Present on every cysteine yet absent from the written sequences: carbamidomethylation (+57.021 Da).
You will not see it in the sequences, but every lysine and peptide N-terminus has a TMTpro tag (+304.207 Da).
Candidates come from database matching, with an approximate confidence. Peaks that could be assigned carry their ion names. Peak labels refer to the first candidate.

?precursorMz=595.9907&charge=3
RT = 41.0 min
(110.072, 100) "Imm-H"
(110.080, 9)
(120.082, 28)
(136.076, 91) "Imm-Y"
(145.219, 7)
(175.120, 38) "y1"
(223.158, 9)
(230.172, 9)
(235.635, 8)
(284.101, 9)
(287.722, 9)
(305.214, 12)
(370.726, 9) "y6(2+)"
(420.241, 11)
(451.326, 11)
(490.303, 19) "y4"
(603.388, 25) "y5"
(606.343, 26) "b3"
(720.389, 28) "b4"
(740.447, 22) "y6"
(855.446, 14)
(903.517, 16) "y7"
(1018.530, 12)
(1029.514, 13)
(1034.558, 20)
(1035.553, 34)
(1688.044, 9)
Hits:
1. SVDNYYHLLTTR (confidence 99%)
PTMs: only the fixed ones
Chemical formula: C74[13C]7H125N19[15N]2O24
Monoisotopic mass: 1784.9382 Da
Matched intensity: 63%
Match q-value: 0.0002
Protein match: Protocadherin gamma A5 (Pcdhga5, Q91XY3)
Location: 397-408
Precursor neutral mass: 1784.950 Da

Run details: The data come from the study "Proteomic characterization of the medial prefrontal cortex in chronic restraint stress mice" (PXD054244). Taxonomy: Mus musculus. Conditions of this sample: material: medial prefrontal cortex. The protein sample was treated with trypsin for digestion. What were the spectra measured on? Orbitrap Fusion Lumos.